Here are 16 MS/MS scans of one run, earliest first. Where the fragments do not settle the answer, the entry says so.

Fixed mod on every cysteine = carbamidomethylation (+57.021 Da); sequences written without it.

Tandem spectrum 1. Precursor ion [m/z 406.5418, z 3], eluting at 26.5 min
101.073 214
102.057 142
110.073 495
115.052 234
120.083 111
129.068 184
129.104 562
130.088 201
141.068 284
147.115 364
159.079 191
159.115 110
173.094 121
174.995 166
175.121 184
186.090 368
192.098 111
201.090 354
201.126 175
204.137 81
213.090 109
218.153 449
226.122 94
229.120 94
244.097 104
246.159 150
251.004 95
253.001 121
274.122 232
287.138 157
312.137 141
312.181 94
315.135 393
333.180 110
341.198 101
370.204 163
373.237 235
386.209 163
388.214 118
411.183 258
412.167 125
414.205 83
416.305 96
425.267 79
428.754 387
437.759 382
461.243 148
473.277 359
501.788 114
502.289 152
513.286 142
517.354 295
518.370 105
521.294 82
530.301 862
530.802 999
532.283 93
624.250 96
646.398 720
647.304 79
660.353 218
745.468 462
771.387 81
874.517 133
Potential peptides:
#1 VSGN[+0.9840]AQFATHGK (moderate, 75%)
#2 VSGNAQ[+0.9840]FATHGK (very weak, 5%)
The site of the modification is ambiguous.
Fragment matches under the best match: 147.115 -> y1, 204.137 -> y2, 341.198 -> y3, 513.286 -> y5, 660.353 -> y6, 129.104 -> y1-18, 130.088 -> y1-17, 771.387 -> y7-17, 226.122 -> b3-18, 159.115 -> a2, 101.073 -> Q immonium, 110.073 -> H immonium, 120.083 -> F immonium

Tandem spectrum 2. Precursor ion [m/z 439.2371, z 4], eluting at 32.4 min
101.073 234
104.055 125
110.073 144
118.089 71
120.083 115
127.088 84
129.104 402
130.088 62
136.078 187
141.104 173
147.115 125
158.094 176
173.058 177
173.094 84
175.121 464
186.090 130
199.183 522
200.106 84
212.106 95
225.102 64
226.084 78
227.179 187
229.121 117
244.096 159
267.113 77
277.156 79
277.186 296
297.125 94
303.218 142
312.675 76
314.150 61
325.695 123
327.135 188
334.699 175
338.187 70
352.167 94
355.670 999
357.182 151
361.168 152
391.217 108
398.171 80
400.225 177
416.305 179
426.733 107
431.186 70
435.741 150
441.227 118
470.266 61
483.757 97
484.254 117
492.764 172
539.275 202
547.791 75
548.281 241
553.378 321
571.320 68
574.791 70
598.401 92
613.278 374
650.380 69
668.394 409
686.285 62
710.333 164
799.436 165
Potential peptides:
#1 IIDGATAQNAMN[+0.9840]HIKR (very strong, 99%)
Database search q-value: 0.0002
Fragment matches: 175.121 -> y1, 303.218 -> y2, 416.305 -> y3, 277.186 -> y4^2+, 668.394 -> y5, 334.699 -> y5^2+, 799.436 -> y6, 400.225 -> y6^2+, 435.741 -> y7^2+, 492.764 -> y8^2+, 227.179 -> b2, 470.266 -> b5, 571.320 -> b6, 158.094 -> y1-17, 484.254 -> y8-17^2+, 548.281 -> y9-17^2+, 199.183 -> a2, 244.096 -> int. DGA, 314.150 -> int. AQN, 357.182 -> int. IDGA, 101.073 -> Q immonium, 104.055 -> M immonium, 110.073 -> H immonium

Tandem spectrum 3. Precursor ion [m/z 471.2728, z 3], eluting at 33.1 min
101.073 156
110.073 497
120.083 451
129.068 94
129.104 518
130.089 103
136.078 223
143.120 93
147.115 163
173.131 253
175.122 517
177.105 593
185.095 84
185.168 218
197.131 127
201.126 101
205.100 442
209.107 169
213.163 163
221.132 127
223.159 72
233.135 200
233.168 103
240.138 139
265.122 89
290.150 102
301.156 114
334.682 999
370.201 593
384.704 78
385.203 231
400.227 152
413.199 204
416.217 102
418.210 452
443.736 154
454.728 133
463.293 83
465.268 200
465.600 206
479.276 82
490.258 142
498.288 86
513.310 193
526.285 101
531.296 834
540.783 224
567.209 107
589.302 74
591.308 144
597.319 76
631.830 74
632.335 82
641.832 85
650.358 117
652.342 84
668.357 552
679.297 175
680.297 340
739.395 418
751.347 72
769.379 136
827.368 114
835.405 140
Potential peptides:
#1 QLVNHGHILVD[-18.0106]GK (weak, 40%)
Fragment matches: 147.115 -> y1, 301.156 -> y3, 400.227 -> y4, 513.310 -> y5, 479.276 -> y9^2+, 129.104 -> y1-18, 130.089 -> y1-17, 384.704 -> b7-18^2+, 498.288 -> b9-17^2+, 101.073 -> a1, 465.268 -> precursor-18^3+, 465.600 -> precursor-17^3+, 110.073 -> H immonium

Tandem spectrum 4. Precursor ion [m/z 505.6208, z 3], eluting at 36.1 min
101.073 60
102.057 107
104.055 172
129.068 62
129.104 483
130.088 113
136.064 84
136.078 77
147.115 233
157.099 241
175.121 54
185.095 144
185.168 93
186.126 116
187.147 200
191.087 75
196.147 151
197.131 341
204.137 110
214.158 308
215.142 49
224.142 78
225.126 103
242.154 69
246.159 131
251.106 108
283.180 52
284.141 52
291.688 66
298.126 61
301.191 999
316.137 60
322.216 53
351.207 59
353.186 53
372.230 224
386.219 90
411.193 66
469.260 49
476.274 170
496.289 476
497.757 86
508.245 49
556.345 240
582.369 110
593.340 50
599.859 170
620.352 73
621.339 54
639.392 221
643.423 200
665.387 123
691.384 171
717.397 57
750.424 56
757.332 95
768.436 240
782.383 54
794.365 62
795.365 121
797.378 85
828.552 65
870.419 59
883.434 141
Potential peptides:
#1 SPMSPWGKPTLGKK isolated at M+1 (strong, 90%)
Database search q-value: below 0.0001 | Protein: Large ribosomal subunit protein uL2 (rplB, A0A1D2JV97) | Position in protein: 246-259
Fragment matches: 147.115 -> y1, 643.423 -> y6, 322.216 -> y6^2+, 556.345 -> y10^2+, 599.859 -> y11^2+, 665.387 -> y12^2+, 476.274 -> y13^3+, 185.095 -> b2, 316.137 -> b3, 129.104 -> y1-18, 130.088 -> y1-17, 298.126 -> b3-18, 157.099 -> a2, 104.055 -> M immonium

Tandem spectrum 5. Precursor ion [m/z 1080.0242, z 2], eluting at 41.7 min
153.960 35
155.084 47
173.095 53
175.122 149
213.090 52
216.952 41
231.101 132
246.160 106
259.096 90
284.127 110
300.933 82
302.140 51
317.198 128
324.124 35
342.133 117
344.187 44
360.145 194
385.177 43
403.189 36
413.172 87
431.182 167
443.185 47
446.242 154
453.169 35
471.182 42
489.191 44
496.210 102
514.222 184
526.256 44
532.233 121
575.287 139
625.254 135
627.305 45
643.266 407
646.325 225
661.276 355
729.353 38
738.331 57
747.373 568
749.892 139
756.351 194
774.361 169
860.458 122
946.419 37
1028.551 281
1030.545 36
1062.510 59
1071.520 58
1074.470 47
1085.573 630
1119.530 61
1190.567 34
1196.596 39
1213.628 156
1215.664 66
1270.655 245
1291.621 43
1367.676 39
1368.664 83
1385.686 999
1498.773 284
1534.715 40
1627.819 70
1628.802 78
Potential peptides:
#1 ATEETEIN[+0.9840]GQGPAITAEEAAR (very strong, 99%)
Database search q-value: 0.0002
Fragment matches: 175.122 -> y1, 246.160 -> y2, 317.198 -> y3, 446.242 -> y4, 575.287 -> y5, 646.325 -> y6, 747.373 -> y7, 860.458 -> y8, 1028.551 -> y10, 1085.573 -> y11, 1213.628 -> y12, 1270.655 -> y13, 1385.686 -> y14, 1498.773 -> y15, 749.892 -> y15^2+, 1627.819 -> y16, 173.095 -> b2, 302.140 -> b3, 431.182 -> b4, 532.233 -> b5, 661.276 -> b6, 774.361 -> b7, 946.419 -> b9, 1074.470 -> b10, 1367.676 -> y14-18, 1368.664 -> y14-17, 155.084 -> b2-18, 284.127 -> b3-18, 413.172 -> b4-18, 514.222 -> b5-18, 643.266 -> b6-18, 756.351 -> b7-18, 403.189 -> a4, 1071.520 -> precursor-17^2+, 213.090 -> int. TE-18, 231.101 -> int. TE, 259.096 -> int. EE, 342.133 -> int. TEE-18, 344.187 -> int. TEI, 360.145 -> int. TEE, 489.191 -> int. EETE

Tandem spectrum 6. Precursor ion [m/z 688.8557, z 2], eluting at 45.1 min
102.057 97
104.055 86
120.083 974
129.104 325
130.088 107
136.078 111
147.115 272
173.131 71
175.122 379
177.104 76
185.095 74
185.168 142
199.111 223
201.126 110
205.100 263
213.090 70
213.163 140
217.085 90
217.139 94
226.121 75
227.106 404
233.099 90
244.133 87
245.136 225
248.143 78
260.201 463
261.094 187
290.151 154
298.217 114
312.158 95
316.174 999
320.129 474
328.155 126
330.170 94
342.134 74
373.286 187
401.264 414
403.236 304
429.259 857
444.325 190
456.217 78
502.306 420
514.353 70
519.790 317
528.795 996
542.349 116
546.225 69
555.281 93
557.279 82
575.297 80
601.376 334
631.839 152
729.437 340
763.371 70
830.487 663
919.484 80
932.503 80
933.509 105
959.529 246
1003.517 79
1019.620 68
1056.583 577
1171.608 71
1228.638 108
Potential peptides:
#1 FGDPETQVVLDR isolated at M+1 (very strong, 99%)
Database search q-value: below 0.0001 | Protein: Phosphoribosylamine--glycine ligase (purD, A0A1D2LE71) | Position in protein: 289-300
Fragment matches: 175.122 -> y1, 290.151 -> y2, 403.236 -> y3, 502.306 -> y4, 601.376 -> y5, 729.437 -> y6, 830.487 -> y7, 959.529 -> y8, 1056.583 -> y9, 528.795 -> y9^2+, 1171.608 -> y10, 1228.638 -> y11, 205.100 -> b2, 320.129 -> b3, 546.225 -> b5, 519.790 -> y9-18^2+, 177.104 -> a2, 185.095 -> int. DP-28, 185.168 -> int. VL-28, 199.111 -> int. PE-28, 213.090 -> int. DP, 213.163 -> int. VL, 227.106 -> int. PE, 328.155 -> int. PET, 342.134 -> int. DPE, 456.217 -> int. PETQ, 555.281 -> int. PETQV, 102.057 -> E immonium, 120.083 -> F immonium

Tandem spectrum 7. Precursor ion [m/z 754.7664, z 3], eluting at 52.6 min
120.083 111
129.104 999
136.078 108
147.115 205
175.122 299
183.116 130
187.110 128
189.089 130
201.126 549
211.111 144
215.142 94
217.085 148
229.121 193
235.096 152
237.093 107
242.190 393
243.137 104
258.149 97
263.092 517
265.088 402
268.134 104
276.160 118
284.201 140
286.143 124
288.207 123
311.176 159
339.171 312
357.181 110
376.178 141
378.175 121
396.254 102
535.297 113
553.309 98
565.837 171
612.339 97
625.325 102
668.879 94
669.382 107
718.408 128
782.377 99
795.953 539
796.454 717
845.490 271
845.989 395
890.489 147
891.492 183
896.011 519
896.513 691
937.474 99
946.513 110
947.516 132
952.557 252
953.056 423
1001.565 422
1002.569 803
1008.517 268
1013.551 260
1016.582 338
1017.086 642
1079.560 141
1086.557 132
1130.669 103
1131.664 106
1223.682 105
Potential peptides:
#1 EVGALTVGVVTRPFTFEGPKR isolated at M+2 (strong, 90%)
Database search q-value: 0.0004 | Protein: Cell division protein FtsZ (ftsZ, A0A1D2K4K9) | Position in protein: 123-143
Fragment matches: 175.122 -> y1, 795.953 -> y14^2+, 845.490 -> y15^2+, 896.011 -> y16^2+, 952.557 -> y17^2+, 1016.582 -> y19^2+, 229.121 -> b2, 286.143 -> b3, 357.181 -> b4, 211.111 -> b2-18, 268.134 -> b3-18, 339.171 -> b4-18, 553.309 -> b6-18, 201.126 -> a2, 258.149 -> a3, 120.083 -> F immonium, 796.454 -> y14^2+ 13C, 845.989 -> y15^2+ 13C, 896.513 -> y16^2+ 13C, 953.056 -> y17^2+ 13C, 1017.086 -> y19^2+ 13C

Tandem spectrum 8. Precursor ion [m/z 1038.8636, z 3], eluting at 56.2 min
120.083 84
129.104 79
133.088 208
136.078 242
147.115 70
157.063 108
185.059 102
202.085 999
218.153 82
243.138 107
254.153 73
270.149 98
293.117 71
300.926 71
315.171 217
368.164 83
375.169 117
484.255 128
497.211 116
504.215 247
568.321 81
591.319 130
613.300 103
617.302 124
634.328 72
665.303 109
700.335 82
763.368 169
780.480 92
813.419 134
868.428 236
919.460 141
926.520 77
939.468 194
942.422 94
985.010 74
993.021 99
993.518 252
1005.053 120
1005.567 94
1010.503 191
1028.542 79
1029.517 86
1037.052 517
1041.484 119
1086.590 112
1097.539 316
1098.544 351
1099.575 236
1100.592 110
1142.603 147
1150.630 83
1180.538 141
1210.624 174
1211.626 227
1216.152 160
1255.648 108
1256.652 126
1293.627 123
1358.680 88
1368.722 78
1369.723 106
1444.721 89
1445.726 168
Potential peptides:
#1 FGYESVMQVPQVDKIVINM[+15.9949]GVGDATSNAK isolated at M+1 (strong, 90%)
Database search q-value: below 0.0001 | Protein: Large ribosomal subunit protein uL5 (rplE, A0A1D2KUG4) | Position in protein: 20-48
Fragment matches: 147.115 -> y1, 218.153 -> y2, 591.319 -> y6, 763.368 -> y8, 919.460 -> y10, 1180.538 -> y12, 1293.627 -> y13, 1037.052 -> y20^2+, 1086.590 -> y21^2+, 1150.630 -> y22^2+, 1216.152 -> y23^2+, 368.164 -> b3, 497.211 -> b4, 942.422 -> b8, 1041.484 -> b9, 129.104 -> y1-18, 315.171 -> y3-17, 1005.053 -> y20-64^2+, 1028.542 -> y20-17^2+, 1256.652 -> y24-18^2+, 665.303 -> b6-18, 120.083 -> F immonium, 136.078 -> Y immonium

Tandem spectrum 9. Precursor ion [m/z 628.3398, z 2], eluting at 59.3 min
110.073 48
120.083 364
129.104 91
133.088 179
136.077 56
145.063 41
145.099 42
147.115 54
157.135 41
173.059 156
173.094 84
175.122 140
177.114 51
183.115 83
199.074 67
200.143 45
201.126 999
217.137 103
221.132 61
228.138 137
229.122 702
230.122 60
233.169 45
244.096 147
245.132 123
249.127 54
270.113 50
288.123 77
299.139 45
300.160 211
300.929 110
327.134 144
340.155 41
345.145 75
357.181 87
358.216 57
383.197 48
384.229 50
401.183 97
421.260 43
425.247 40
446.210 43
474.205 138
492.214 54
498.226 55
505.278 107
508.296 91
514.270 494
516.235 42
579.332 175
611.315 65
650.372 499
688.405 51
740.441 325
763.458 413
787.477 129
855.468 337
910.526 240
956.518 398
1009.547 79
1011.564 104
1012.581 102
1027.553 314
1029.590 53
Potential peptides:
#1 DLATDLIIN[-17.0265]ER (moderate, 70%)
Fragment matches: 175.122 -> y1, 401.183 -> y3, 514.270 -> y4, 740.441 -> y6, 855.468 -> y7, 956.518 -> y8, 1027.553 -> y9, 229.122 -> b2, 300.160 -> b3, 516.235 -> b5, 1009.547 -> y9-18, 505.278 -> y9-18^2+, 383.197 -> b4-18, 498.226 -> b5-18, 611.315 -> b6-18, 201.126 -> a2, 145.099 -> int. AT-28, 173.094 -> int. AT, 270.113 -> int. ATD-18, 288.123 -> int. ATD, 340.155 -> int. IN[-17.0265]E

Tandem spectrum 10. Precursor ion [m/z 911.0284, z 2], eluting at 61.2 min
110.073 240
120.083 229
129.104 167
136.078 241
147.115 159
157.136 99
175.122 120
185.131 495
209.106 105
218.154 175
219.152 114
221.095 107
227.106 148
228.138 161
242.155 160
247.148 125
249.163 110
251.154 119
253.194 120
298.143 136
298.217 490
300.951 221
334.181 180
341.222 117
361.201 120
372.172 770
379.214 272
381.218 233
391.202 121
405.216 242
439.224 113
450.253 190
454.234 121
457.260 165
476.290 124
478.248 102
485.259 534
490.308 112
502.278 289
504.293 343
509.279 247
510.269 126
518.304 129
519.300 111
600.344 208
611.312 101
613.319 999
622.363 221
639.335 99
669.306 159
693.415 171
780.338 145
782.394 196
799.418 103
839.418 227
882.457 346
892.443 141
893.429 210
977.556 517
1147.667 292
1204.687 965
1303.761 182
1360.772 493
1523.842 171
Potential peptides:
#1 LAIYGVGGLGNLALQYAK (very strong, 99%)
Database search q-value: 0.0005
Fragment matches: 147.115 -> y1, 218.154 -> y2, 381.218 -> y3, 509.279 -> y4, 622.363 -> y5, 977.556 -> y9, 1147.667 -> y11, 1204.687 -> y12, 1303.761 -> y13, 1360.772 -> y14, 1523.842 -> y15, 185.131 -> b2, 298.217 -> b3, 518.304 -> b5, 129.104 -> y1-18, 157.136 -> a2, 490.308 -> a5, 228.138 -> int. GGL, 334.181 -> int. IYG, 405.216 -> int. LQY, 136.078 -> Y immonium

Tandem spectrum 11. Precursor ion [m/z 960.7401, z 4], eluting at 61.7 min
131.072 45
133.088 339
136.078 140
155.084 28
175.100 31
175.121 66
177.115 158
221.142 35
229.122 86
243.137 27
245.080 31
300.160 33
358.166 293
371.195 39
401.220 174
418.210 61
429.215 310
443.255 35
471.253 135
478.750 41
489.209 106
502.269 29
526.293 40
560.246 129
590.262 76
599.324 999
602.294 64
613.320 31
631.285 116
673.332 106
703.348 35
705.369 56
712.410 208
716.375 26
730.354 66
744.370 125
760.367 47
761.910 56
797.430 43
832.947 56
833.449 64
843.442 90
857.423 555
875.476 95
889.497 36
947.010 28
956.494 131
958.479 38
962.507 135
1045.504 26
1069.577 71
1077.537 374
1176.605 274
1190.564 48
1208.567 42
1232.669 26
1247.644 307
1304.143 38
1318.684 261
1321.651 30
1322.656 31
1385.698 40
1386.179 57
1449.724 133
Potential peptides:
#1 ALQEKHPDVDIYIAALDEGLNEDGYIVPGLGDAGDR isolated at M+1 (strong, 85%)
#2 ALQEKHPDVDIYIAALDEGLN[+0.9840]EDGYIVPGLGDAGDR (very weak, 5%)
Deamidation and a 13C precursor both add about 1 Da.
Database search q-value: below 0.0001 | Protein: Uracil phosphoribosyltransferase (upp, A0A2X0SG18) | Position in protein: 171-206
Fragment matches under the best match: 175.121 -> y1, 418.210 -> y4, 590.262 -> y6, 703.348 -> y7, 760.367 -> y8, 857.423 -> y9, 429.215 -> y9^2+, 956.494 -> y10, 478.750 -> y10^2+, 1069.577 -> y11, 705.369 -> b12^2+, 761.910 -> b13^2+, 797.430 -> b14^2+, 832.947 -> b15^2+, 889.497 -> b16^2+, 947.010 -> b17^2+, 1304.143 -> b24^2+, 526.293 -> y11-18^2+, 300.160 -> int. ALD, 358.166 -> int. LDE, 371.195 -> int. LQE, 136.078 -> Y immonium, 833.449 -> b15^2+ 13C

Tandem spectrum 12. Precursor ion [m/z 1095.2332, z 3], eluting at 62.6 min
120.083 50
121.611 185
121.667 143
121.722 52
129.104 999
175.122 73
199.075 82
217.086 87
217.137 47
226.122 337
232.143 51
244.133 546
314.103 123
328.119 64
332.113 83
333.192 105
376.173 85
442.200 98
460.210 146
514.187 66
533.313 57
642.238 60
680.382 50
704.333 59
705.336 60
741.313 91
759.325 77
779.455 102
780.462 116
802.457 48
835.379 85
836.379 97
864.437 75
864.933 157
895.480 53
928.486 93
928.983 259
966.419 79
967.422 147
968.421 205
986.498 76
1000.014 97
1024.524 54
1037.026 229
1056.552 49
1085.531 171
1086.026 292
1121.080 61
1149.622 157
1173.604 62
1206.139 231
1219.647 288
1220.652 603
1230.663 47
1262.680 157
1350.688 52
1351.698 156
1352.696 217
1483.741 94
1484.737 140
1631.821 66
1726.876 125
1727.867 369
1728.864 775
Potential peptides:
#1 ESEADQVLGLELGADDYVTKPFNALTLM[+15.9949]AR isolated at M+1 (strong, 90%)
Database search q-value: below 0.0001
Fragment matches: 175.122 -> y1, 1149.622 -> y10, 1000.014 -> y18^2+, 1056.552 -> y19^2+, 1121.080 -> y20^2+, 1206.139 -> y22^2+, 1262.680 -> y23^2+, 217.086 -> b2, 759.325 -> b7, 376.173 -> y3-17, 199.075 -> b2-18, 328.119 -> b3-18, 514.187 -> b5-18, 642.238 -> b6-18, 741.313 -> b7-18, 1024.524 -> b10-18, 120.083 -> F immonium

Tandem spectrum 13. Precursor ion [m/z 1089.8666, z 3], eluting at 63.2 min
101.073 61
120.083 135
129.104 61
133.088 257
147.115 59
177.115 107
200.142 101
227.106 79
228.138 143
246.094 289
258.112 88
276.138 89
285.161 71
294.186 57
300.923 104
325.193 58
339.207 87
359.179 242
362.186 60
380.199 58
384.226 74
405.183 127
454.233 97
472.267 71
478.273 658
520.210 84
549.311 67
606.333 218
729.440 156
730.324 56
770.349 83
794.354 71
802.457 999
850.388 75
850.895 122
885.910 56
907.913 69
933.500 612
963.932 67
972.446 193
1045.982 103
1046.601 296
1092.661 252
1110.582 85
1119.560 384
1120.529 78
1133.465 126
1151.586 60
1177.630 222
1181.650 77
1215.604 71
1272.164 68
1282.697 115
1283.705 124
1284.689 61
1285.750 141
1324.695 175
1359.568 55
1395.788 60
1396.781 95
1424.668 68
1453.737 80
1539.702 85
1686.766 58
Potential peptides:
#1 MNIINGGSHADNSIDFQEFMIMPVGAPSFK (very strong, 99%)
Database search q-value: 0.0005 | Protein: Enolase (eno, A0A1D2K5L8) | Position in protein: 147-176
Fragment matches: 147.115 -> y1, 294.186 -> y2, 478.273 -> y4, 549.311 -> y5, 606.333 -> y6, 802.457 -> y8, 933.500 -> y9, 1177.630 -> y11, 1324.695 -> y12, 1453.737 -> y13, 246.094 -> b2, 359.179 -> b3, 472.267 -> b4, 1424.668 -> b14, 1539.702 -> b15, 770.349 -> b15^2+, 1686.766 -> b16, 907.913 -> b17^2+, 972.446 -> b18^2+, 1045.982 -> b19^2+, 129.104 -> y1-18, 963.932 -> b18-17^2+, 200.142 -> int. NI-28, 228.138 -> int. NI, 258.112 -> int. QE, 276.138 -> int. FQ, 285.161 -> int. ING, 325.193 -> int. PVGA, 405.183 -> int. FQE, 520.210 -> int. DFQE, 101.073 -> Q immonium, 120.083 -> F immonium

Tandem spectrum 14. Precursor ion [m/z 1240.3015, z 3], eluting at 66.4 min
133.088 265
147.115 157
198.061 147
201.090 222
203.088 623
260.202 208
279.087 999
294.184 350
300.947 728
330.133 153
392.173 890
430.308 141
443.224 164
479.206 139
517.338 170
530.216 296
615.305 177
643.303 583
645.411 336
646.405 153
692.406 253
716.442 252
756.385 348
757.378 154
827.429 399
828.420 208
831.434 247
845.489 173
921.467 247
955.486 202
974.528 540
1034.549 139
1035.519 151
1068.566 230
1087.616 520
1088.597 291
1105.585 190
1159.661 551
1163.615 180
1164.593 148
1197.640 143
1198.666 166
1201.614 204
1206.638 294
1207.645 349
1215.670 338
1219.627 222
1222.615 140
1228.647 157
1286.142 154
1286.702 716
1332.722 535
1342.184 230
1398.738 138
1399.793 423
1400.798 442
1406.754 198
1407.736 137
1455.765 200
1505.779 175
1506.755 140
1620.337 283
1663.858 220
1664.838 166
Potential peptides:
#1 M[+15.9949]MLSGGN[+0.9840]TLILDEPTNHLDLESITALNDGLLDFK isolated at M+1 (moderate, 65%)
#2 MM[+15.9949]LSGGNTLILDEPTNHLDLESITALNDGLLDFK isolated at M+2 (very weak, 20%)
Protein: ABC transporter ATP-binding protein (ykpA, A0A1D2KY73) | Position in protein: 453-486
Fragment matches under the best match: 147.115 -> y1, 294.184 -> y2, 692.406 -> y6, 921.467 -> y8, 1034.549 -> y9, 1105.585 -> y10, 1206.638 -> y11, 1406.754 -> y13, 1163.615 -> y21^2+, 1342.184 -> y24^2+, 1398.738 -> y25^2+, 1505.779 -> y27^2+, 1620.337 -> y30^2+, 1663.858 -> y31^2+, 279.087 -> b2, 392.173 -> b3, 479.206 -> b4, 1219.627 -> y22-17^2+, 1207.645 -> y11 13C

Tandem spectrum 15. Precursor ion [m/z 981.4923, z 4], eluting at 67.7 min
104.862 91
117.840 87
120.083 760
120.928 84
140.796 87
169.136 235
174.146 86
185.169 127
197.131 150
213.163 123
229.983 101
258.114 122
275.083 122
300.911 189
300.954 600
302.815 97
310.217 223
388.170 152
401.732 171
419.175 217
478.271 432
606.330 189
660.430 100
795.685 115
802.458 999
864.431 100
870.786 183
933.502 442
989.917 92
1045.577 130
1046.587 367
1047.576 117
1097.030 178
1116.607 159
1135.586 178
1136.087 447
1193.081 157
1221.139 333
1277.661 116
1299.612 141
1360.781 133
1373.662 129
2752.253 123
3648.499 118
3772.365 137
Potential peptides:
#1 VLPVPM[+15.9949]MNIIN[+0.9840]GGSHADNSIDFQEFMIMPVGAPSFK isolated at M+2 (very weak, 35%)
#2 VLPVPM[+15.9949]MN[+0.9840]IINGGSHADNSIDFQEFMIMPVGAPSFK isolated at M+2 (very weak, 5%)
#3 VLPVPM[+15.9949]MNIINGGSHADN[+0.9840]SIDFQEFMIMPVGAPSFK isolated at M+2 (very weak, 5%)
Fragment matches under the best match: 478.271 -> y4, 606.330 -> y6, 802.458 -> y8, 401.732 -> y8^2+, 933.502 -> y9, 1046.587 -> y10, 213.163 -> b2, 310.217 -> b3, 1097.030 -> b21^2+, 185.169 -> a2, 169.136 -> int. PV-28, 197.131 -> int. PV, 258.114 -> int. QE, 120.083 -> F immonium

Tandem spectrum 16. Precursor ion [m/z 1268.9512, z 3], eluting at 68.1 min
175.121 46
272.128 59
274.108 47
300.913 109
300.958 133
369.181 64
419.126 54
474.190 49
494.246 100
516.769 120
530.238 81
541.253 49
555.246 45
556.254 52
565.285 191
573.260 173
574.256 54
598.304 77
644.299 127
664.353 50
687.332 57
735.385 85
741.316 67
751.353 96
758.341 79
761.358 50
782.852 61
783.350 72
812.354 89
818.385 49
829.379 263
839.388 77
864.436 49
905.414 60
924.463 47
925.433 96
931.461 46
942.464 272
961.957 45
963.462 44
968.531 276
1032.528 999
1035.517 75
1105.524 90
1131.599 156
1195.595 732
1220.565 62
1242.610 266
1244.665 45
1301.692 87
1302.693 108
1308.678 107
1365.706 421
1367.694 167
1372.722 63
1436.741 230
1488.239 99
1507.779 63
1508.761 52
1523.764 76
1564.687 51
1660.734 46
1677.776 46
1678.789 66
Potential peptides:
#1 AEASDVANAIYDGTDAIMLSGETAAGLYPAEAVATM[+15.9949]AR isolated at M+2 (very strong, 99%)
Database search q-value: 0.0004 | Protein: Pyruvate kinase (pyk, A0A1D2LXA8) | Position in protein: 294-331
Fragment matches: 175.121 -> y1, 494.246 -> y4, 565.285 -> y5, 664.353 -> y6, 735.385 -> y7, 864.436 -> y8, 1032.528 -> y10, 516.769 -> y10^2+, 1195.595 -> y11, 598.304 -> y11^2+, 1308.678 -> y12, 1365.706 -> y13, 1436.741 -> y14, 1507.779 -> y15, 272.128 -> b3, 474.190 -> b5, 573.260 -> b6, 644.299 -> b7, 758.341 -> b8, 829.379 -> b9, 942.464 -> b10, 1105.524 -> b11, 1220.565 -> b12, 1564.687 -> b16, 1677.776 -> b17, 968.531 -> y10-64, 1131.599 -> y11-64, 555.246 -> b6-18, 741.316 -> b8-17, 812.354 -> b9-17, 924.463 -> b10-18, 925.433 -> b10-17, 274.108 -> int. ASD, 369.181 -> int. PAEA, 556.254 -> b6-18 13C, 1678.789 -> b17 13C

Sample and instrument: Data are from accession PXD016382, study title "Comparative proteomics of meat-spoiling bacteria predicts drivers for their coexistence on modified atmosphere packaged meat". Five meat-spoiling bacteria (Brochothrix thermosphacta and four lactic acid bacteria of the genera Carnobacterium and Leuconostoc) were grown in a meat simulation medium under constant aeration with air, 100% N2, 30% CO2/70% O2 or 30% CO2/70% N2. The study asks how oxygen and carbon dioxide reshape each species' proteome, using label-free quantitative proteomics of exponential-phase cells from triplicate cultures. Sample conditions: material: bacterial cells; medium: meat simulation medium; time: exponential growth phase. Proteins were proteolysed with trypsin. Fragment spectra were generated by HCD and measured on Q Exactive HF-X.